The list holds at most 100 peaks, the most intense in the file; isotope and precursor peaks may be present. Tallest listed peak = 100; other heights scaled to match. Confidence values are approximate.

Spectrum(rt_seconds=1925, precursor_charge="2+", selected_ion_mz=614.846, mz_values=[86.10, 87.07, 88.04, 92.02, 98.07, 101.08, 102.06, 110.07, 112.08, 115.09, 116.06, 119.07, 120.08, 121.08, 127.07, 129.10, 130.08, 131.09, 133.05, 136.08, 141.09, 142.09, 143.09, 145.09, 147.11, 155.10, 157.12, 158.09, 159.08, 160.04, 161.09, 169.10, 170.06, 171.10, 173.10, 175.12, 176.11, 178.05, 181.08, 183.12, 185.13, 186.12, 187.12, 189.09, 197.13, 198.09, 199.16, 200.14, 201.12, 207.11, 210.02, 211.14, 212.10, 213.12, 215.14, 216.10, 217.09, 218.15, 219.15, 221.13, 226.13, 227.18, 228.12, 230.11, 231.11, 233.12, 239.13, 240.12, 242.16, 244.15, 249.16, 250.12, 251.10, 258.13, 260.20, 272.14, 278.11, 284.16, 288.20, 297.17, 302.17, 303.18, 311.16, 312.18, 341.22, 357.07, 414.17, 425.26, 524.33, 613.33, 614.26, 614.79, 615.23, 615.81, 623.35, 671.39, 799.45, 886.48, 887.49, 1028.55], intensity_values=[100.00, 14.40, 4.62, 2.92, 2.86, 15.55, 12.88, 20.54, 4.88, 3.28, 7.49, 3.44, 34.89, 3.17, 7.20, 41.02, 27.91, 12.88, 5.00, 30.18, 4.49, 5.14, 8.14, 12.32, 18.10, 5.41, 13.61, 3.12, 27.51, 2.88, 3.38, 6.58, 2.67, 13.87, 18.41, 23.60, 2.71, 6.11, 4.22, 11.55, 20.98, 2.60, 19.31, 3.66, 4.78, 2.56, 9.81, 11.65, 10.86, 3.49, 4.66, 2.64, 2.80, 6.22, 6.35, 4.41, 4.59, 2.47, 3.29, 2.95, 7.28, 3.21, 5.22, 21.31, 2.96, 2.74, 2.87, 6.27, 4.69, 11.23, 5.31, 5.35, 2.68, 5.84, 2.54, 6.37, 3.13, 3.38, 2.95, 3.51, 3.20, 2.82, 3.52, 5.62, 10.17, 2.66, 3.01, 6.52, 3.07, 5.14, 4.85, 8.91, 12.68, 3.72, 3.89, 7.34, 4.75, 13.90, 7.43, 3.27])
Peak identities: y1 (175.12), y2 (312.18), y3 (425.26), y4 (524.33), y5 (671.39), y6 (799.45), y7 (886.48), b3 (230.11), y1-NH3 (158.09), b3-H2O (212.10), imm(L/I) (86.10), imm(H) (110.07), imm(F) (120.08), imm(F) 13C (121.08), b3 13C (231.11), y7 13C (887.49)
First choice: SAALSQFVIHR
Chance of being right: 0.99
Also possible: none
Calculated mass: 1227.6724 Da; Explained intensity: 29%; Bond coverage: 8 of 10; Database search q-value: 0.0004; Residues whose order the peaks leave open: S1-A3

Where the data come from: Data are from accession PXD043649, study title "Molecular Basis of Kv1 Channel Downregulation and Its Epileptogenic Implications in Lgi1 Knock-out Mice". Derived from Mus musculus. The sample: extract: anti-Kv1.2 immunoprecipitate (CHAPS-solubilised). Enzymatic digestion was performed using trypsin. MS used: Q Exactive.